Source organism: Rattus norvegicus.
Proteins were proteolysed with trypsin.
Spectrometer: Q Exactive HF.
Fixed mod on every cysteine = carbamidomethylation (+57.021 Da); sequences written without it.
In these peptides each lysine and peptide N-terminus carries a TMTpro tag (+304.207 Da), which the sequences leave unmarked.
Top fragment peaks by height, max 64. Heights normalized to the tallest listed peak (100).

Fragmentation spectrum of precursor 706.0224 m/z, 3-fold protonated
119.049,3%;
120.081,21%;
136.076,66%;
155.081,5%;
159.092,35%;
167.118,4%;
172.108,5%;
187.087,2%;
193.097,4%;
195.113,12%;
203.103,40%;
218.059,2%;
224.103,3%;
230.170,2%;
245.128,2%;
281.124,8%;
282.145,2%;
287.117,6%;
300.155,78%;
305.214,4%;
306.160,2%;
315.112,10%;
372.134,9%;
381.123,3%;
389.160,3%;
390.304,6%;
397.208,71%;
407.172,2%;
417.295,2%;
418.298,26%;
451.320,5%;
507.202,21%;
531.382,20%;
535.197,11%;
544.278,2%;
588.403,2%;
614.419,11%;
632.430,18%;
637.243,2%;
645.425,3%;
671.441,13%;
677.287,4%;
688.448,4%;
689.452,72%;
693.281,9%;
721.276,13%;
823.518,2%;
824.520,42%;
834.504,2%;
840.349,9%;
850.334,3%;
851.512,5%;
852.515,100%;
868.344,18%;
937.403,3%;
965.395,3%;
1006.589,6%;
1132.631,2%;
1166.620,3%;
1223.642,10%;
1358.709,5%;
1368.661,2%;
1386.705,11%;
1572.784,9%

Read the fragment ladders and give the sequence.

The 3+ precursor ion, m/z 706.0224, has neutral mass 2115.045 Da.

y series | from C-terminus | start H2O + H+ (19.018):
y2 203.103: +184.085 = a gap that fits P + S (order open)
y3 300.155: +97.052 = P
y4 397.208: +97.053 = P
y5 544.278: +147.070 = F
Delta (MH+ - last y): 1571.77 = an unread stretch

Stepping through the b ions from the N-terminus, beginning from a proton (1.007):
b1 418.298: +417.291 = L/I with the terminal +304.21
b2 531.382: +113.084 = L/I
b3 632.430: +101.048 = T
b4 689.452: +57.022 = G
b5 852.515: +163.063 = Y
b7 1006.589: +154.074 = a gap that fits G + P (order open)
b8 1166.620: +160.031 = C(+57.02)
b9 1223.642: +57.022 = G
b10 1386.705: +163.063 = Y
b11 1572.784: +186.079 = W

Result: LLTGY<gap 154.074>CGYWFPP<gap 184.085>, incomplete where a mass is shown. L is written for L/I.

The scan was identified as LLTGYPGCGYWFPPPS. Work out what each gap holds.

154.074 Da is PG, whose residues add up to 154.074.
184.085 Da is PS, whose residues add up to 184.085.
The whole peptide comes to 2115.046 Da, against 2115.045 measured.

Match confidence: confident
Peak annotations:
F immonium	120.081
Y immonium	136.076
internal PG	155.081
W immonium	159.092
internal PP-CO	167.118
internal PP	195.113
y2	203.103
internal GC	218.059
internal FP	245.128
y3-H2O	282.145
y3	300.155
intact tag	305.214
internal PGC	315.112
internal PGCG	372.134
internal CGY	381.123
a1	390.304
y4	397.208
internal GYW	407.172
b1	418.298
b2	531.382
internal PGCGY	535.197
y5	544.278
b3-H2O	614.419
b3	632.430
b4-H2O	671.441
b4	689.452
internal PGCGYW	721.276
a5	824.520
b5-H2O	834.504
b5	852.515
b7	1006.589
b8	1166.620
b9	1223.642
a10	1358.709
b10	1386.705
b11	1572.784